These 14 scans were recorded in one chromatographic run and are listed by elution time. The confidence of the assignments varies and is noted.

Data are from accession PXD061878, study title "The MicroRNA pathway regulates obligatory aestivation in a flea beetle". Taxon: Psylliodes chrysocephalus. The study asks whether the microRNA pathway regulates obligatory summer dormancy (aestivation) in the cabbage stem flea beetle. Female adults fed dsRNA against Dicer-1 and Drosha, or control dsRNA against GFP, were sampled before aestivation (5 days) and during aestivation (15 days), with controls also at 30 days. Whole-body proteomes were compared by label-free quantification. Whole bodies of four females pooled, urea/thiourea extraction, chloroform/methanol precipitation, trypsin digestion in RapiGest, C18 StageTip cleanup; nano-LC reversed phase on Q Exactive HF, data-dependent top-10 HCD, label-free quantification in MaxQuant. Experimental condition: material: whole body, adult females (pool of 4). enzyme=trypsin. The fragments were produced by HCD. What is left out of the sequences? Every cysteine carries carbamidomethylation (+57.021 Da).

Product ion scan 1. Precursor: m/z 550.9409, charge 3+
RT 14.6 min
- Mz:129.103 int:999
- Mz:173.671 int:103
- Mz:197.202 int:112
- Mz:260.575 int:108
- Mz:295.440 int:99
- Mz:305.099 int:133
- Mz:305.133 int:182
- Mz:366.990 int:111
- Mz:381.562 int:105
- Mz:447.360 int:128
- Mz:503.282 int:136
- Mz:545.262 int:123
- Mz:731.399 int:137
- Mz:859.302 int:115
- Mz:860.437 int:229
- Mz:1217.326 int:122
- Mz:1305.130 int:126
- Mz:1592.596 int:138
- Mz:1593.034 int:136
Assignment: not identified

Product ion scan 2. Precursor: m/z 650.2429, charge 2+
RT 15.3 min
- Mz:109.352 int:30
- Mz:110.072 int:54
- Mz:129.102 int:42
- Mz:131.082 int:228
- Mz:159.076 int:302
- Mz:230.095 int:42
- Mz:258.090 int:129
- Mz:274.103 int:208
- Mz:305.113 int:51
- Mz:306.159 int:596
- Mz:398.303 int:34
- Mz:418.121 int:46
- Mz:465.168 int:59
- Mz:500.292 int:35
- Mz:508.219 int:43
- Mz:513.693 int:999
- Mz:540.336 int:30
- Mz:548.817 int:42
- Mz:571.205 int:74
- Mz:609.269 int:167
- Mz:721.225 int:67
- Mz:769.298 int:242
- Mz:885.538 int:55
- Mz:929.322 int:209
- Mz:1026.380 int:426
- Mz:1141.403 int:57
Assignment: SADPCCTSDMR (confident, 99%)
Marked peaks: [(131.082, "a2+"), (159.076, "b2+"), (230.095, "internal PC-CO"), (258.090, "internal PC"), (274.103, "b3+"), (306.159, "y2+"), (418.121, "internal PCC"), (465.168, "y7++"), (508.219, "y4+"), (513.693, "y8++"), (571.205, "y9++"), (609.269, "y5+"), (721.225, "internal PCCTSD"), (769.298, "y6+"), (929.322, "y7+"), (1026.380, "y8+"), (1141.403, "y9+")]

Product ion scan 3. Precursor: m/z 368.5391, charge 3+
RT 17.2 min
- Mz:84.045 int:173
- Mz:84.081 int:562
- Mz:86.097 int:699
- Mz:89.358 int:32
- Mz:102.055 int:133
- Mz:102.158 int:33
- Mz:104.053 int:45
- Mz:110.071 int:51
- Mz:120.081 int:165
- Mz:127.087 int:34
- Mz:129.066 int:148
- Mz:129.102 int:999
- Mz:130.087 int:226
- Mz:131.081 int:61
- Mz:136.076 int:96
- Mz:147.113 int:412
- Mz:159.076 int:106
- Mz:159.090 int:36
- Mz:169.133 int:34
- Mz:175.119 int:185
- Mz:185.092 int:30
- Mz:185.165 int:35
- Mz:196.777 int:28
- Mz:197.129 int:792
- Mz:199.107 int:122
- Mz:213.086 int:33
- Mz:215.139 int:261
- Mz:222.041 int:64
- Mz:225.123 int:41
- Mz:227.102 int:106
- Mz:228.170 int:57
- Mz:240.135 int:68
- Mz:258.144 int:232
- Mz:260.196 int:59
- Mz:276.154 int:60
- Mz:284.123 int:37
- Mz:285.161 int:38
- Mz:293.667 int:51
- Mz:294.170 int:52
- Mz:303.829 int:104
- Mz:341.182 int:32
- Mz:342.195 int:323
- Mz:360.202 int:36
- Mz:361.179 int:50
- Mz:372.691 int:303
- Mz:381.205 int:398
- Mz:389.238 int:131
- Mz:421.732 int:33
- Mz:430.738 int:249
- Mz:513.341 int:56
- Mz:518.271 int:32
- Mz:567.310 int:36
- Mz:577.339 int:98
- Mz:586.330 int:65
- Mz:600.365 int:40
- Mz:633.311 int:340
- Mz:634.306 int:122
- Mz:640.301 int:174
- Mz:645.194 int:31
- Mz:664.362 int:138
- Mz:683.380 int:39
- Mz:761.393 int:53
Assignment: not identified

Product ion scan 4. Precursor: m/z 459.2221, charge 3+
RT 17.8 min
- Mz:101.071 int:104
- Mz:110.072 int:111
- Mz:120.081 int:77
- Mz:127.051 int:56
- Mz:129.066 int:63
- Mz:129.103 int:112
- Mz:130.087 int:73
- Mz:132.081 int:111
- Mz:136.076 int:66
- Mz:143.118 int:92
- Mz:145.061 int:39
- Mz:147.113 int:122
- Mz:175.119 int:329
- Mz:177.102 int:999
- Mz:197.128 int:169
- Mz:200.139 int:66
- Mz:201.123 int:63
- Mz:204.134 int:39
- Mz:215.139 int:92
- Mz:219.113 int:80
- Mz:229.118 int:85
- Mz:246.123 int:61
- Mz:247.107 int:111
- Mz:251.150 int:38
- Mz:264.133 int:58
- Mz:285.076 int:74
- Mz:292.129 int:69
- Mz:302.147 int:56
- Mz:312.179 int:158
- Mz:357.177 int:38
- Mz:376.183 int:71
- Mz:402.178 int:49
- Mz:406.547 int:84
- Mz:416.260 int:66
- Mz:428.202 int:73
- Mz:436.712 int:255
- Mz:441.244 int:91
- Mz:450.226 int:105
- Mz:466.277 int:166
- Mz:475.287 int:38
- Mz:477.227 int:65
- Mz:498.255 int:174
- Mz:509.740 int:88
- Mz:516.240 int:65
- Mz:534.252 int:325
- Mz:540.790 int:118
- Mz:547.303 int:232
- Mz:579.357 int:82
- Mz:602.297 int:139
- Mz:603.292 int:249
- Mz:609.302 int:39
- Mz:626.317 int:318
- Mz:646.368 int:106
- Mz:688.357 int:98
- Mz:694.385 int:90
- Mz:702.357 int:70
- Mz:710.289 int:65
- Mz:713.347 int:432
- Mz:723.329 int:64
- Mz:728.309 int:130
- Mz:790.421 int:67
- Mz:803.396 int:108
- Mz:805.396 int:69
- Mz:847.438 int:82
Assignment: no confident match

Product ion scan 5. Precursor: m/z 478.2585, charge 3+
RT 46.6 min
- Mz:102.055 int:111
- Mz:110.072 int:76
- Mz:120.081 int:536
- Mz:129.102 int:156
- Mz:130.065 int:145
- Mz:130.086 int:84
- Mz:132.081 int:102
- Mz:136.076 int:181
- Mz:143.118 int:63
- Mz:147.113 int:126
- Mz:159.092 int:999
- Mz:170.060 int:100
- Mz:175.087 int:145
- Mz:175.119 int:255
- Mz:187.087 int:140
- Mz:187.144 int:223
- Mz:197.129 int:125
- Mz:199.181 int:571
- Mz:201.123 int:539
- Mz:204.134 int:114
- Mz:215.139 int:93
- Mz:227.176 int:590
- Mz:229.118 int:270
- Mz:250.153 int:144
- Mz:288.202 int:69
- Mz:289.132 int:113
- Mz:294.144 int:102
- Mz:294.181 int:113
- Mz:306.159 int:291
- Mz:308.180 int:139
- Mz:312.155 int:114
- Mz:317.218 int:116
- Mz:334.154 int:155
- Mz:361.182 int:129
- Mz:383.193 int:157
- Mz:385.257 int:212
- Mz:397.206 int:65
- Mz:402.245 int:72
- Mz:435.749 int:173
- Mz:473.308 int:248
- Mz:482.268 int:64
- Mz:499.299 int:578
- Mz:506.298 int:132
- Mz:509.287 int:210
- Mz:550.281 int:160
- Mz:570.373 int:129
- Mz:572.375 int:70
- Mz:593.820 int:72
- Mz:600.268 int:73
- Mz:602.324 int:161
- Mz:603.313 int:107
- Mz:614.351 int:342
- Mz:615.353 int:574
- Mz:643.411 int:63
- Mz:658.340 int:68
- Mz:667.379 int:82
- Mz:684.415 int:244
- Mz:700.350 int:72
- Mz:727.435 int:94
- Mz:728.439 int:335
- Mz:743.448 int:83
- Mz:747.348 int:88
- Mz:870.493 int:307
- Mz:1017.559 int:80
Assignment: unassigned

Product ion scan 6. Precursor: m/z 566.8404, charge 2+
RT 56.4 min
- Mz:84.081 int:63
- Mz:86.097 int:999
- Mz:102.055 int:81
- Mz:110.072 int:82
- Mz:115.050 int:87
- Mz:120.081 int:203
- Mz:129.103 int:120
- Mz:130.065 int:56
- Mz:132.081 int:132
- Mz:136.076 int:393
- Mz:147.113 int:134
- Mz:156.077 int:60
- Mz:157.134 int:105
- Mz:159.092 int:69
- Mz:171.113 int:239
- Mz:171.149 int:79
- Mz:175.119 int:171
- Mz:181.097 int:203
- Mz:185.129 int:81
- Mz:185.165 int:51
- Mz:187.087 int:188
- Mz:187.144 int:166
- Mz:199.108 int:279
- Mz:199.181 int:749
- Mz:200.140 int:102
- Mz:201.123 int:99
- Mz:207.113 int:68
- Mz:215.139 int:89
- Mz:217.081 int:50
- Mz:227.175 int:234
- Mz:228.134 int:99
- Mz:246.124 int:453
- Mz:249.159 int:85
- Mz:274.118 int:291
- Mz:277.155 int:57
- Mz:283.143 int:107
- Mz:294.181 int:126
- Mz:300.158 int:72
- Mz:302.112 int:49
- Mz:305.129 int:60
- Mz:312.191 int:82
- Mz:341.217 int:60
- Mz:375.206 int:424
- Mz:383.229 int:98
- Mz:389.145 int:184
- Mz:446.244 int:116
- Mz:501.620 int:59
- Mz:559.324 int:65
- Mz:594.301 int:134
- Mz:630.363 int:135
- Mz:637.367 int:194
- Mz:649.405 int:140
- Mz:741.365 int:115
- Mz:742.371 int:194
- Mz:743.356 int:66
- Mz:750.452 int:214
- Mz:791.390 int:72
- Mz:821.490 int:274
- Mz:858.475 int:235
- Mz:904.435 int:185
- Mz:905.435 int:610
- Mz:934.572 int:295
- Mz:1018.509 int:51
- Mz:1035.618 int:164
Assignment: no peptide assigned

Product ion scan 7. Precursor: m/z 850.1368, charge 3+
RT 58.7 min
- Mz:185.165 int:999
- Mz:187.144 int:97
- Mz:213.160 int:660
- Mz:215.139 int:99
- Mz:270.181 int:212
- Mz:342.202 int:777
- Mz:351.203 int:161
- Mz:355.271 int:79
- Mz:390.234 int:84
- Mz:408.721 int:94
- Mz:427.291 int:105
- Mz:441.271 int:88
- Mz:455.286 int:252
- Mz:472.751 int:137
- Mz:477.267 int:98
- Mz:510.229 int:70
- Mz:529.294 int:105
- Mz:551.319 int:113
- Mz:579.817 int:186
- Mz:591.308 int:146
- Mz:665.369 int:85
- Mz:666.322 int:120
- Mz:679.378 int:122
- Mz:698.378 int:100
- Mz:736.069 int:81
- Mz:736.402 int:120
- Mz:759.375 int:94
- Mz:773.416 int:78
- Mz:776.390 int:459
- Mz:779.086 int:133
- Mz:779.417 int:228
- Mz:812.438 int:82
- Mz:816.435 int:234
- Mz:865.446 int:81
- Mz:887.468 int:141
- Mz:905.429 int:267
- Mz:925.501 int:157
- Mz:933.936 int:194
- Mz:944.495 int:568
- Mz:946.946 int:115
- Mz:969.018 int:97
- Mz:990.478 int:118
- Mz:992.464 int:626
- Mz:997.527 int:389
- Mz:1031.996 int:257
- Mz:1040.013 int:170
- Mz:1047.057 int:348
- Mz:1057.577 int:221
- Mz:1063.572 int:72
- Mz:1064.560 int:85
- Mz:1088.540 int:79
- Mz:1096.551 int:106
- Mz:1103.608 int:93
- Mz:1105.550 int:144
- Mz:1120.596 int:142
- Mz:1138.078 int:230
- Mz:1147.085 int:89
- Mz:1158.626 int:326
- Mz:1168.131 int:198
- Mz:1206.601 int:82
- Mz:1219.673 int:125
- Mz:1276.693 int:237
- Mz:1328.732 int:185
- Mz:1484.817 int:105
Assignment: not identified

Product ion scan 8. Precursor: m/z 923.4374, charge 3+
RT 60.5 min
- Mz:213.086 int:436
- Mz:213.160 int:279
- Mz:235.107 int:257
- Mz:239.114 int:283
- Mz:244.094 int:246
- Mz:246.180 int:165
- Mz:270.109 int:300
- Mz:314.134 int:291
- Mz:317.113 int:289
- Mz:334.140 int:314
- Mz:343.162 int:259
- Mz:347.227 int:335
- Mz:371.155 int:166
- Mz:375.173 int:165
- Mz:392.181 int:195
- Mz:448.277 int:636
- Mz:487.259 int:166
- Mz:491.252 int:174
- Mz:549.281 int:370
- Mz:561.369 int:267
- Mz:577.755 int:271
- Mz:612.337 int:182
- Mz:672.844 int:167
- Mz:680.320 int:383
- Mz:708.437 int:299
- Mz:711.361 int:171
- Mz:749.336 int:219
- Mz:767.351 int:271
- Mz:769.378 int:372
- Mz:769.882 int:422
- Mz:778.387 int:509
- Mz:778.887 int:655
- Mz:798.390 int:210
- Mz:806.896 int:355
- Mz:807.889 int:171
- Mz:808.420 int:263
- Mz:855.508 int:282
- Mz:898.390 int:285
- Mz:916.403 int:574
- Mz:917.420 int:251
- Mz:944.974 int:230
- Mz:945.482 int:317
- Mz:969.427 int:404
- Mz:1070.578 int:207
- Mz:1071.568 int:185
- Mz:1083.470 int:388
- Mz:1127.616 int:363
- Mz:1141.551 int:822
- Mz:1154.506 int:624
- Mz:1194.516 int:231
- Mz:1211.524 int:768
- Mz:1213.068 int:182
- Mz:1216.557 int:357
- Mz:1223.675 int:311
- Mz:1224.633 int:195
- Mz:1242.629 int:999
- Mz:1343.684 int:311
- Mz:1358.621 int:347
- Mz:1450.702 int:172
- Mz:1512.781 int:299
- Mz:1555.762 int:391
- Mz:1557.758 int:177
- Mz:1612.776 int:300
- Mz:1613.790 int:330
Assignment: none found

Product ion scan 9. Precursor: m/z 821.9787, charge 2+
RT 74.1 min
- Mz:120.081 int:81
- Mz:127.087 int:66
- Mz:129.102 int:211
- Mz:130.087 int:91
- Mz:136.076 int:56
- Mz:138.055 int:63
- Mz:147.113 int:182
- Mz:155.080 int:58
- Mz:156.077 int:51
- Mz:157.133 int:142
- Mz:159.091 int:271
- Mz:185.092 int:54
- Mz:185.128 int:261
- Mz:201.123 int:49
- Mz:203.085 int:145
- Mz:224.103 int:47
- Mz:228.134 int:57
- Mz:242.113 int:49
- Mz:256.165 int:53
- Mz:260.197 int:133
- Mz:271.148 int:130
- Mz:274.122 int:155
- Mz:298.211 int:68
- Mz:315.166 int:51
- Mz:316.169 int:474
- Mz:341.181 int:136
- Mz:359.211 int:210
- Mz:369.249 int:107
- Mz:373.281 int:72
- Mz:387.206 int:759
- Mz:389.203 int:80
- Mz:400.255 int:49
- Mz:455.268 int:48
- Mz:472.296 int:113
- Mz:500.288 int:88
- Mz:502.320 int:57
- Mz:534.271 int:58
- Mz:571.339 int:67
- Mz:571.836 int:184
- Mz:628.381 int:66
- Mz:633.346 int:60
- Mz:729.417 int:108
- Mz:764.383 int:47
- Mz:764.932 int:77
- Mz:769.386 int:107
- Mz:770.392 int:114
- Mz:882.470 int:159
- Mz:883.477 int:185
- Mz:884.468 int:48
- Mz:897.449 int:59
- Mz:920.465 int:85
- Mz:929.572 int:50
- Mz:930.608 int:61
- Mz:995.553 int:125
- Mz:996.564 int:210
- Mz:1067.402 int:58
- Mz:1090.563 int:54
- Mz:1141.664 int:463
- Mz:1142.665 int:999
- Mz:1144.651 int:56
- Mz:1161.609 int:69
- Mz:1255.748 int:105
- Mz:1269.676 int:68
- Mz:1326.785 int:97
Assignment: unidentified
A peptide near this m/z would explain some peaks: LAMAIPDKWIELLK/2 at m/z 820.98, with y1+ 147.113, b2+ 185.128, y2+ 260.197, b3+ 316.169, y3+ 373.281, b4+ 387.206, b5+ 500.288, y4+ 502.320, y9+ 1141.664

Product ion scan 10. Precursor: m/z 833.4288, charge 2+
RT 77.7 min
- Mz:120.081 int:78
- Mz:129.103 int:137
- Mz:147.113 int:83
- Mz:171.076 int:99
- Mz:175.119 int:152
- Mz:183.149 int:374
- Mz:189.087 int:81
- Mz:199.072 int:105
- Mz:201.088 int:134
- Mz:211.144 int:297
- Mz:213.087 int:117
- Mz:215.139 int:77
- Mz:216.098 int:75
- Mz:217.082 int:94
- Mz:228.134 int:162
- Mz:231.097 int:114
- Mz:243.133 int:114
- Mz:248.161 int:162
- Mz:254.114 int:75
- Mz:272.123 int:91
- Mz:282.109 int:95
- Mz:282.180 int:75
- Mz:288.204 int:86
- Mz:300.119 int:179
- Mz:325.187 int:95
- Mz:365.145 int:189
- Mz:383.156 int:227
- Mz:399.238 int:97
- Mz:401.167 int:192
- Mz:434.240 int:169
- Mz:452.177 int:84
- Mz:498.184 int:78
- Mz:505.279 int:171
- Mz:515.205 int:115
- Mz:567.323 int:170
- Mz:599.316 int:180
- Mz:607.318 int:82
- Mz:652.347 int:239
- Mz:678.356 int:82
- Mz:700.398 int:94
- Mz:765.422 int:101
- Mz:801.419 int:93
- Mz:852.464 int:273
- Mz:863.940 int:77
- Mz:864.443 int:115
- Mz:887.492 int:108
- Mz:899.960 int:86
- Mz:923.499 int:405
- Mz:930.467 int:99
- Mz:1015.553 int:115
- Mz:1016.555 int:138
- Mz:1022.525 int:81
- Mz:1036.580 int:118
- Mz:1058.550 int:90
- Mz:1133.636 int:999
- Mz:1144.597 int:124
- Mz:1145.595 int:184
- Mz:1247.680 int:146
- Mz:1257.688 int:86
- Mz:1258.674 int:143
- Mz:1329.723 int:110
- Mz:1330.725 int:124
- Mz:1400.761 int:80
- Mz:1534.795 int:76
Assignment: no confident match

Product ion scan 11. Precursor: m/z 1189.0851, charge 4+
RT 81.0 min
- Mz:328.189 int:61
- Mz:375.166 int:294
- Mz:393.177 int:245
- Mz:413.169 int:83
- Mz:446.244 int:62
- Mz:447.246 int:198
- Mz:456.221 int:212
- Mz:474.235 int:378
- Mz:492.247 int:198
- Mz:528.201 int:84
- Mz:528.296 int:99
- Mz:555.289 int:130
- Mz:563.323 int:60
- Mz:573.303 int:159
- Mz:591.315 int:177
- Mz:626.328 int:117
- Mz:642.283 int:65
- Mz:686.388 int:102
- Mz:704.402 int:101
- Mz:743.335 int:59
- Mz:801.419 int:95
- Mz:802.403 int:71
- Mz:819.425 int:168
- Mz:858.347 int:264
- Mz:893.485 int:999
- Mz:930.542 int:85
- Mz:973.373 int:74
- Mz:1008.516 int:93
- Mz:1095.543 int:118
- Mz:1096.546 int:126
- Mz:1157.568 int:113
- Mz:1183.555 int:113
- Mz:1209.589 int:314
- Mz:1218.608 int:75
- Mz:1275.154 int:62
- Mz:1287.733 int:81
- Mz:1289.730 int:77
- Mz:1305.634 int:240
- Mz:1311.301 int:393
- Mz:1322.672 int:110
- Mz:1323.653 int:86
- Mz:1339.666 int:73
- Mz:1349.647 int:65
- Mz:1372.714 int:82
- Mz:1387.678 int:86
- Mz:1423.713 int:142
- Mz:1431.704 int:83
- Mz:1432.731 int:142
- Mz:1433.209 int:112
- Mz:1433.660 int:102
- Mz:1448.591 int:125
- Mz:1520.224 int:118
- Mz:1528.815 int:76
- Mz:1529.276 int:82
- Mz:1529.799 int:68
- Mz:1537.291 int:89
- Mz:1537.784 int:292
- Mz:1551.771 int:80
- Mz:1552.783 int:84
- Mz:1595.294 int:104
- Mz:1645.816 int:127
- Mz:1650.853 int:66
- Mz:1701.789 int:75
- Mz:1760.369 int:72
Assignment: no confident match

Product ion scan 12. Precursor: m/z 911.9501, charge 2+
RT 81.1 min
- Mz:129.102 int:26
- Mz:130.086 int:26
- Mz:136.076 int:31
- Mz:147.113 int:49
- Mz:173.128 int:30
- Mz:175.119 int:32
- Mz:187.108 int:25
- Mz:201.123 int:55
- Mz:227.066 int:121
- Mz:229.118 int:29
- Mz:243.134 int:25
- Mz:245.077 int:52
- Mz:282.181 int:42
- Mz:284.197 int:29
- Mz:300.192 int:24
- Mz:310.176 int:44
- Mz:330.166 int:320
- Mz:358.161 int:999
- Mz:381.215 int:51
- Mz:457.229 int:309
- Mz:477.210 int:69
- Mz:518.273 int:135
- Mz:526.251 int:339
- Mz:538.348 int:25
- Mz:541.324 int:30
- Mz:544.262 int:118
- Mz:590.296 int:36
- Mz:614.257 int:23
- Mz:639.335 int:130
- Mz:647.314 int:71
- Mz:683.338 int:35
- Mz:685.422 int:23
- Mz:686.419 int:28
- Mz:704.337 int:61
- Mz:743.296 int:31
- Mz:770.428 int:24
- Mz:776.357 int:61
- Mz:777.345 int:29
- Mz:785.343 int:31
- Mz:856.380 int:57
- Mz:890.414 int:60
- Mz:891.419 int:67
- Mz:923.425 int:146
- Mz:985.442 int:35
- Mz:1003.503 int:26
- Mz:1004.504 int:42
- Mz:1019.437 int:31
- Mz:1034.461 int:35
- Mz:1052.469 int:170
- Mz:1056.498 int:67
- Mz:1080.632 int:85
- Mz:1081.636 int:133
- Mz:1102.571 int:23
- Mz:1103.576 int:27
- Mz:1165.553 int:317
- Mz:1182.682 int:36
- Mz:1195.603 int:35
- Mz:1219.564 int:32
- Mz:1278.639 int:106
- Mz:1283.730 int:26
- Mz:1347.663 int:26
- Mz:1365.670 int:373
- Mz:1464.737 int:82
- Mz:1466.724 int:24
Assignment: unknown

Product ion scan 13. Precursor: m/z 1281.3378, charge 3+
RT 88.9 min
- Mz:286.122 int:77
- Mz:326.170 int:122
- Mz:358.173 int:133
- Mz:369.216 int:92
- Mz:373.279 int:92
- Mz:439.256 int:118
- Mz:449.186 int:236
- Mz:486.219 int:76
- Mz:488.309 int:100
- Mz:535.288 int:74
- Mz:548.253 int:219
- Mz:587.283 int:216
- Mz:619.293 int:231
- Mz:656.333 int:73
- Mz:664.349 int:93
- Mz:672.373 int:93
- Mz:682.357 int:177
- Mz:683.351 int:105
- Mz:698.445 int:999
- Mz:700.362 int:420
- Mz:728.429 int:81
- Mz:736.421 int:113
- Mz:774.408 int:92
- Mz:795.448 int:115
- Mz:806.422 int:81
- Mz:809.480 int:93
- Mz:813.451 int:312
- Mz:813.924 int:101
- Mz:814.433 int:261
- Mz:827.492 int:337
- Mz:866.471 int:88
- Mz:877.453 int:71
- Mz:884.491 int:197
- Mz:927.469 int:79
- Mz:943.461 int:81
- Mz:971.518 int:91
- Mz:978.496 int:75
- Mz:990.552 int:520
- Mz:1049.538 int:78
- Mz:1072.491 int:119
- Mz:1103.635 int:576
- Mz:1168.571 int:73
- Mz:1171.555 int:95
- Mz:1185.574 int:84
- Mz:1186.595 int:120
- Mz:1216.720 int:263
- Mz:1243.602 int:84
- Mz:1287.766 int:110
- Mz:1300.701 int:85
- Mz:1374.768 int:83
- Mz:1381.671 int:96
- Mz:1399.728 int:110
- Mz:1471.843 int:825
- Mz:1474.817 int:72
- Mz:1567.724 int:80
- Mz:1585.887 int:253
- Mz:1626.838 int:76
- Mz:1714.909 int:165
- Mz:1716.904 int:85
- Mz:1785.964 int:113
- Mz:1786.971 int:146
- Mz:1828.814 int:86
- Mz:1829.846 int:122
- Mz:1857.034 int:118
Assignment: unidentified

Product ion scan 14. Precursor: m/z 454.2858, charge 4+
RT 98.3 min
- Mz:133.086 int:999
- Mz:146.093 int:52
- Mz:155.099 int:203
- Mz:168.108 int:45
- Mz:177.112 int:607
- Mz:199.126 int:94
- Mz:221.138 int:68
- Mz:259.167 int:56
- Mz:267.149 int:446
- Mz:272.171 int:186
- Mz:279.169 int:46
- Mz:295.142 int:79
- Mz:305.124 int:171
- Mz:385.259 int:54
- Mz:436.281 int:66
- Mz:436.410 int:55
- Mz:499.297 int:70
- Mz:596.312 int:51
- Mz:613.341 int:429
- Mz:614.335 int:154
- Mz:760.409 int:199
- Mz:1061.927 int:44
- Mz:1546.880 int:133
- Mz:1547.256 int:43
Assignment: unknown